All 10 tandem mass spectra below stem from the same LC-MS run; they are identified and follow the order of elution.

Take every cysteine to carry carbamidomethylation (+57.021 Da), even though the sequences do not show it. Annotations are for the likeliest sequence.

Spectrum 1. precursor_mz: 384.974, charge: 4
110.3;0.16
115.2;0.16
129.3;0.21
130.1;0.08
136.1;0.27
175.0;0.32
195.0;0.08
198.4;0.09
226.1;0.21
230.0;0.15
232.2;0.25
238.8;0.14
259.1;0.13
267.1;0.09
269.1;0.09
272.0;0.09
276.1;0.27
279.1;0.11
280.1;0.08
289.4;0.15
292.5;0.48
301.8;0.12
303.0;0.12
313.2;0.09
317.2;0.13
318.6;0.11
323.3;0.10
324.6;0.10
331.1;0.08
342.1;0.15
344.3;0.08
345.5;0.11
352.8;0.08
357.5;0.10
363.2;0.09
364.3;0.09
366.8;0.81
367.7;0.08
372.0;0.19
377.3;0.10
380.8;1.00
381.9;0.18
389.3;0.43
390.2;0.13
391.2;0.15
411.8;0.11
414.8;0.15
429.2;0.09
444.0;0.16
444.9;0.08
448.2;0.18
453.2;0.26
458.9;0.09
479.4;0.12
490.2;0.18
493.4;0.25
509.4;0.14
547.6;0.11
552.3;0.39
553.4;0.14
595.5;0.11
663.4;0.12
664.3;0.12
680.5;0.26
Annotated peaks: 389.3 is y3, 552.3 is y4, 175.0 is y1, 136.1 is imm. Y, 276.1 is y2, 680.5 is y5, 493.4 is b9 2+ or b5-NH3, 553.4 is y4 isotope, 390.2 is y3 isotope, 429.2 is b8 2+
Leading candidate: AGRKPIHPQYLTR, probability 0.99
Mods: none | Theoretical neutral mass: 1535.8685 Da

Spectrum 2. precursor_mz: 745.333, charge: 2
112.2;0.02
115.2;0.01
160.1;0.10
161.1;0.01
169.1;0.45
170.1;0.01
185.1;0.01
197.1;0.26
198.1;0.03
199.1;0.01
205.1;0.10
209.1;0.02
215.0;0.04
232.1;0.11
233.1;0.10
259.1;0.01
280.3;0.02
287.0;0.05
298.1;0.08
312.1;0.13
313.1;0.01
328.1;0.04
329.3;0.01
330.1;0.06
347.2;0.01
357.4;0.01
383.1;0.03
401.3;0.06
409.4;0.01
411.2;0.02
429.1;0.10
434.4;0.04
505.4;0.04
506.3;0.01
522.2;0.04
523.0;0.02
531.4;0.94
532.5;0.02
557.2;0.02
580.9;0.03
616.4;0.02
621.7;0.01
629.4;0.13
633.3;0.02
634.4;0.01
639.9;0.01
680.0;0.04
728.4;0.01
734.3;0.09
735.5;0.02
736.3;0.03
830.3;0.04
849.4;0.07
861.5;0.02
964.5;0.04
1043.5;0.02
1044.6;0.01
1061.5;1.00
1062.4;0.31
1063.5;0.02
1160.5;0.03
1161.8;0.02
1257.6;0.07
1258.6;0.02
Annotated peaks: 1061.5 is y10, 531.4 is y10 2+, 1062.4 is y10 isotope, 629.4 is y12 2+, 312.1 is b3-H2O, 232.1 is y2, 205.1 is a2, 429.1 is b4, 233.1 is b2, 734.3 is y7, 1257.6 is y12, 849.4 is y8, 401.3 is a4, 680.0 is y13 2+, 522.2 is y10-H2O 2+, 964.5 is y9, 434.4 is y4, 505.4 is y5, 736.3 is p-H2O 2+, 1160.5 is y11, 580.9 is y11 2+, 633.3 is y6, 411.2 is b4-H2O, 735.5 is y7 isotope, 634.4 is y6 isotope, 506.3 is y5 isotope
Leading candidate: MTPVPDDTQASDGR, probability 0.99
Mods: none | Theoretical neutral mass: 1488.6515 Da

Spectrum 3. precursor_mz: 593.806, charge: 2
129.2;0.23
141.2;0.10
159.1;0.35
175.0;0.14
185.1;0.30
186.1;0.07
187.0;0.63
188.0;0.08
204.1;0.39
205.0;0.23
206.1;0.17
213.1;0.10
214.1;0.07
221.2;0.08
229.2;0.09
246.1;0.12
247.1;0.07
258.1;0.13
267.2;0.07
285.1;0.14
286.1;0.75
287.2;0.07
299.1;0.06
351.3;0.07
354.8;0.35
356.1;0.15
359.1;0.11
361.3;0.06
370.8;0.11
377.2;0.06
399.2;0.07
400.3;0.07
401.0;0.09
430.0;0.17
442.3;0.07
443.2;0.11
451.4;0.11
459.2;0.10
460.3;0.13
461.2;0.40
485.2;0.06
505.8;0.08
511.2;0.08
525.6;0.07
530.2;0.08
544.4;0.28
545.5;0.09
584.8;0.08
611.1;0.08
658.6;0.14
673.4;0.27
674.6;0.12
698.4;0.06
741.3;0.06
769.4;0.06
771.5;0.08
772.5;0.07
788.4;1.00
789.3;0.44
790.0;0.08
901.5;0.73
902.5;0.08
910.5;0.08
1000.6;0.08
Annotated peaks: 788.4 is y7, 286.1 is b3, 901.5 is y8, 187.0 is b2, 789.3 is y7 isotope, 159.1 is a2, 544.4 is y5, 673.4 is y6, 430.0 is y4, 175.0 is y1, 258.1 is a3, 674.6 is y6 isotope, 246.1 is y2, 451.4 is y8 2+, 359.1 is y3, 229.2 is y2-NH3, 545.5 is y5 isotope, 584.8 is p-H2O 2+, 902.5 is y8 isotope, 1000.6 is y9, 399.2 is b4
Leading candidate: GEVIDENALAR, probability 0.99
Mods: none | Theoretical neutral mass: 1185.5990 Da

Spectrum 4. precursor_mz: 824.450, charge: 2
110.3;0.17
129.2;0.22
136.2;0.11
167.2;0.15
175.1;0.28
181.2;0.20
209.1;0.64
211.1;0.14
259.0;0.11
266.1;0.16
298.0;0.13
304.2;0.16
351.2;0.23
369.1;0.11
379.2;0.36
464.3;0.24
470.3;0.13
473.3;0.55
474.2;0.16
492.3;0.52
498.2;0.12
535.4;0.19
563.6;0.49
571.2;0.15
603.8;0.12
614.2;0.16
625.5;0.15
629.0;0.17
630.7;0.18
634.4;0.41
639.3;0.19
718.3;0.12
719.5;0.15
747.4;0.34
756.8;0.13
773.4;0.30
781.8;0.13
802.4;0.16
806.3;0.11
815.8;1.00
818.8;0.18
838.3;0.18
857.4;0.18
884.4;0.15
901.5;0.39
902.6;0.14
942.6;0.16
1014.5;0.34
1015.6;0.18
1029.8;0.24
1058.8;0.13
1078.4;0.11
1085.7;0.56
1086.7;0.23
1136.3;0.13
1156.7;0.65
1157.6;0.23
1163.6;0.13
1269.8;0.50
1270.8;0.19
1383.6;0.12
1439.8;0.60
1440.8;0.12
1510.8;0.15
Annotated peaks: 815.8 is p-H2O 2+, 1156.7 is y12, 209.1 is b2, 1439.8 is y15, 1085.7 is y11, 473.3 is y5, 492.3 is b5, 1269.8 is y13, 634.4 is b7, 901.5 is y9, 379.2 is b4, 1014.5 is y10, 747.4 is b8, 773.4 is y8, 175.1 is y1, 464.3 is a5, 1086.7 is y11 isotope, 351.2 is a4, 181.2 is a2, 535.4 is a6, 1270.8 is y13 isotope, 1015.6 is y10 isotope, 266.1 is b3, 474.2 is y5 isotope, 571.2 is y6-NH3, 884.4 is y9-NH3, 1510.8 is y16, 902.6 is y9 isotope, 1440.8 is y15 isotope
Leading candidate: HAGLLAAIQGQDAGAVR, probability 0.99
Mods: none | Theoretical neutral mass: 1646.8853 Da

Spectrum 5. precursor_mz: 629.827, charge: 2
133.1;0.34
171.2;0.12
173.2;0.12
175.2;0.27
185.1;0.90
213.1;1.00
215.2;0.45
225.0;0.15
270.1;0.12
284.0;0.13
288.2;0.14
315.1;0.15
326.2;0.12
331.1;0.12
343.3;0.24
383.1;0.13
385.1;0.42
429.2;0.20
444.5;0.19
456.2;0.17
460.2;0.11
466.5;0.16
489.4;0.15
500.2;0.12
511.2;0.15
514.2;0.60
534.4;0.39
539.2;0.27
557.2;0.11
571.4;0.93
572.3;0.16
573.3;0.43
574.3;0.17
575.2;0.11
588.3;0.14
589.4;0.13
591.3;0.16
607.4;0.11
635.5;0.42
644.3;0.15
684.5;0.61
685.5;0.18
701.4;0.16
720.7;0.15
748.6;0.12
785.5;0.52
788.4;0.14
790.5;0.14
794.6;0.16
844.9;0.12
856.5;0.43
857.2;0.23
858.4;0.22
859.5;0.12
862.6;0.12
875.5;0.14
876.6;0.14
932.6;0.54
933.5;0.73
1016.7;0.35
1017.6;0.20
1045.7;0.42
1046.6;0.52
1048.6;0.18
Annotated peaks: 571.4 is y5, 684.5 is y6, 514.2 is y4, 785.5 is y7, 215.2 is a2, 856.5 is y8, 385.1 is b3-H2O, 1016.7 is y9, 175.2 is y1, 1017.6 is y9 isotope, 685.5 is y6 isotope, 456.2 is b4-H2O, 572.3 is y5 isotope, 288.2 is y2, 557.2 is b5-H2O
Leading candidate: EICATIGPELR, probability 0.99
Mods: only the fixed ones | Theoretical neutral mass: 1257.6387 Da

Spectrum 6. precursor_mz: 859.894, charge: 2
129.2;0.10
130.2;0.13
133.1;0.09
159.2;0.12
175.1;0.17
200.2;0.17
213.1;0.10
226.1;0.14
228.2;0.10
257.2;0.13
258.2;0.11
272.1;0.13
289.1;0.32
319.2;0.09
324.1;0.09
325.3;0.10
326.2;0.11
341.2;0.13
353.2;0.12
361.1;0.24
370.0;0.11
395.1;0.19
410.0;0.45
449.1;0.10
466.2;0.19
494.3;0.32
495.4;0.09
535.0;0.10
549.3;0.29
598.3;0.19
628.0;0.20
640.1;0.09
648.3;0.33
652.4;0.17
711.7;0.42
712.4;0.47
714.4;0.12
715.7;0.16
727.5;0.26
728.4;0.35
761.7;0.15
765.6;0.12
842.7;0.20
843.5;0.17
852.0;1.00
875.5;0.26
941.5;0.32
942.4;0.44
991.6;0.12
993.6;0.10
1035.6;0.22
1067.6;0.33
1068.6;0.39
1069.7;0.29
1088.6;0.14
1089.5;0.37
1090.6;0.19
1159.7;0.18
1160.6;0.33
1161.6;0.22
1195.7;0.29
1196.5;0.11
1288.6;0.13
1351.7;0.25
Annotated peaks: 941.5 is y9, 494.3 is y4, 1159.7 is y11, 175.1 is y1, 1088.6 is y10, 257.2 is y2-NH3, 272.1 is b3, 159.2 is b2, 495.4 is y4 isotope
Leading candidate: TGLCQAFSSSADGYVR, probability 0.90
Mods: only the fixed ones | Theoretical neutral mass: 1717.7730 Da

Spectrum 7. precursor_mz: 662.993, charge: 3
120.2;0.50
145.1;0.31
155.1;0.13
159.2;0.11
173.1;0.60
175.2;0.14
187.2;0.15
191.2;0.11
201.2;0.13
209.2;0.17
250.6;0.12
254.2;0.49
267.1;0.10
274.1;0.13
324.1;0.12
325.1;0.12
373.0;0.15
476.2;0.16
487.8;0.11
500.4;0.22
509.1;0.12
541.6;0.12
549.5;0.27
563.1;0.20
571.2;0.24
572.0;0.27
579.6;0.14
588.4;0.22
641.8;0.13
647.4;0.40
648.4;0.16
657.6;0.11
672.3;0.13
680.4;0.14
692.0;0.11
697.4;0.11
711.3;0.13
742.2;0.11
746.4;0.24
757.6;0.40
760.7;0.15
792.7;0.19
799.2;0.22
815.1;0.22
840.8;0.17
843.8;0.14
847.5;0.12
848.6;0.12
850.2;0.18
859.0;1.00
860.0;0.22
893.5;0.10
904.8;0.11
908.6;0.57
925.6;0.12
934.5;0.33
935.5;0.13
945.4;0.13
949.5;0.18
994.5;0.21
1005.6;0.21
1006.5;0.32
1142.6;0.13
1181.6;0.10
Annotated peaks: 173.1 is b2, 120.2 is imm. F, 254.2 is b3-H2O, 647.4 is y5, 757.6 is y13 2+, 934.5 is y8, 145.1 is a2, 572.0 is y10 2+, 746.4 is y6, 815.1 is y14 2+, 500.4 is y4, 1005.6 is y9, 648.4 is y5 isotope, 175.2 is y1, 274.1 is y2, 155.1 is b2-H2O, 935.5 is y8 isotope, 1142.6 is y10, 847.5 is y7, 159.2 is imm. W
Leading candidate: ATVSDWANHASTVFPEVR, probability 0.99
Mods: none | Theoretical neutral mass: 1985.9595 Da

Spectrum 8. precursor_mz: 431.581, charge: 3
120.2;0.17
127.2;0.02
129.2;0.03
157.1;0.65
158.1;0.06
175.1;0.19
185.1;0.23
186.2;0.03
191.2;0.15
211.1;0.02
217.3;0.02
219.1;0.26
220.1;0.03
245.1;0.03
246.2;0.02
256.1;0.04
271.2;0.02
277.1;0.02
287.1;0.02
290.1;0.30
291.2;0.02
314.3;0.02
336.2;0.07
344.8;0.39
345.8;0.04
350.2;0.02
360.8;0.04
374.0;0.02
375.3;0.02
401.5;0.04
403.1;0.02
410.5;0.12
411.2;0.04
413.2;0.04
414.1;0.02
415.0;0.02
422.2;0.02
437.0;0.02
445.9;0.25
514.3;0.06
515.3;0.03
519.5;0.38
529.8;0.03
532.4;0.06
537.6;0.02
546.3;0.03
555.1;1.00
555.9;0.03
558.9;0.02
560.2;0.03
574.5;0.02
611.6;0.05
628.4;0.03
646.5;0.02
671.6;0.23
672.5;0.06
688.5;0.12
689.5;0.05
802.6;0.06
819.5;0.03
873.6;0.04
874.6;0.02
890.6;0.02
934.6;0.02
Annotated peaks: 555.1 is y9 2+, 157.1 is a2 or y1-H2O, 344.8 is y5 2+, 519.5 is y8 2+, 445.9 is y7 2+, 185.1 is b2, 175.1 is y1, 120.2 is imm. F, 410.5 is y6 2+, 688.5 is y5, 689.5 is y5 isotope, 611.6 is y10 2+, 256.1 is b3, 819.5 is y6, 890.6 is y7
Leading candidate: ALAFAMPFLRR, probability 0.99
Mods: none | Theoretical neutral mass: 1291.7223 Da

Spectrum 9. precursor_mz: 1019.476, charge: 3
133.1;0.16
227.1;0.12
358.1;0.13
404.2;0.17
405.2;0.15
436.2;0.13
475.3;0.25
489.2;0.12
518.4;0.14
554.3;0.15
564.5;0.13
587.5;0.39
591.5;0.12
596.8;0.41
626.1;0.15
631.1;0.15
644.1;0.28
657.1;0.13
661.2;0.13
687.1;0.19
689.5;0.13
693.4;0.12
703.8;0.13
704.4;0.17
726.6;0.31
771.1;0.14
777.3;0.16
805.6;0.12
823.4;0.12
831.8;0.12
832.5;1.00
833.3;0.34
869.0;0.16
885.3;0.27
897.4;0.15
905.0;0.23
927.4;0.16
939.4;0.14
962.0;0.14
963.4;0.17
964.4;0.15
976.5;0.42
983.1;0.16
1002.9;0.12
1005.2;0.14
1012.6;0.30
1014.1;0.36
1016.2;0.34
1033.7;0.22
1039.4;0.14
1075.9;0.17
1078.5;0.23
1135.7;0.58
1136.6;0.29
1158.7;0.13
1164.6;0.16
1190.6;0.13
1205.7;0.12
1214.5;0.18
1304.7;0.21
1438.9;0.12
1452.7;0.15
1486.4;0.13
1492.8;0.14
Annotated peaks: 832.5 is y7, 1135.7 is y10, 976.5 is b9, 833.3 is y7 isotope, 726.6 is b14 2+, 1012.6 is y18 2+, 1136.6 is y10 isotope, 475.3 is y4, 1078.5 is y9, 905.0 is b17 2+, 1304.7 is b13, 404.2 is y3, 963.4 is y8, 1492.8 is y13, 689.5 is y12 2+
Leading candidate: SAGRFEQAEGGTLFLDEIGDMPMEAQTR, probability 0.90
Mods: none | Theoretical neutral mass: 3055.4015 Da

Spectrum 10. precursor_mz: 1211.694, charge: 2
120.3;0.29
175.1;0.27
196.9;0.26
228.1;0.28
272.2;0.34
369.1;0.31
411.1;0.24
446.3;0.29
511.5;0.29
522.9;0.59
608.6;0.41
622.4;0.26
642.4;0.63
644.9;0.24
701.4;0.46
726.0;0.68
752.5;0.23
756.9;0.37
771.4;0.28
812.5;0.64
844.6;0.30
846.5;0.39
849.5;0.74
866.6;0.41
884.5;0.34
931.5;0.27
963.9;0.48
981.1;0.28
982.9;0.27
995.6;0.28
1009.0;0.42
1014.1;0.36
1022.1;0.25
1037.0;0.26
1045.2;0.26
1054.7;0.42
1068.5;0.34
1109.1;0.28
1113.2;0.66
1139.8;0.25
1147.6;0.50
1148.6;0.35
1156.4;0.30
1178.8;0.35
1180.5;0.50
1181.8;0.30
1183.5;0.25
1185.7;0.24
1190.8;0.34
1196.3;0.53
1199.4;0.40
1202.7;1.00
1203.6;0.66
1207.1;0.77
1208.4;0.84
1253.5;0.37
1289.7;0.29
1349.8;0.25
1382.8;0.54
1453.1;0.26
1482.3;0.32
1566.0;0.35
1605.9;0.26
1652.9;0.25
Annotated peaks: 1202.7 is p-H2O 2+, 812.5 is y7, 642.4 is y5, 1147.6 is y22 2+, 1566.0 is y14, 1068.5 is y9, 369.1 is b4-NH3, 511.5 is y4-H2O, 175.1 is y1, 1139.8 is y10, 1652.9 is y15, 752.5 is b8-H2O
Leading candidate: QSLGISALSLANQAQQGILQLLR, probability 0.90
Mods: none | Theoretical neutral mass: 2421.3704 Da

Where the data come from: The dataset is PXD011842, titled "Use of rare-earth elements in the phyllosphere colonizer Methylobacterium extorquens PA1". Organism of origin: Methylorubrum extorquens PA1. Recorded for this sample: strain: PA1; material: bacterial cells. The protease here was trypsin. Setup: Orbitrap Fusion, HCD. Fragment m/z values are accurate only to about 0.5.